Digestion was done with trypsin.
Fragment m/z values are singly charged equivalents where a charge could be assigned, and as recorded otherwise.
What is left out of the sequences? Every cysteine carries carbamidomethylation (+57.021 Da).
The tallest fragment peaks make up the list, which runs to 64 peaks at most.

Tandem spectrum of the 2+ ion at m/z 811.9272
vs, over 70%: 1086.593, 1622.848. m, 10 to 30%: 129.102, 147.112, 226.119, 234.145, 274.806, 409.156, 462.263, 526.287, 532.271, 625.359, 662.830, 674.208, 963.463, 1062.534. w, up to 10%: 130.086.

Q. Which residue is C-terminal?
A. Lysine, K.

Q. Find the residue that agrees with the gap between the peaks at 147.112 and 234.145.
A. The match is serine (S): gap 87.033, residue mass 87.032.

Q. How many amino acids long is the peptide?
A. 14 amino acid residues.

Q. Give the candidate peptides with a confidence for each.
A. {"M[Oxidation]FNKPDTIVVVESK": "99%"}

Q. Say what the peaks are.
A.
- p, 1622.848
- y10, 1086.593
- b8, 963.463
- y2, 234.145
- b9, 1062.534
- y1-H2O, 129.102
- PDTIVV internal, 625.359
- b3, 409.156
- PDTIV internal, 526.287
- y4, 462.263
- y1, 147.112
- y1-NH3, 130.086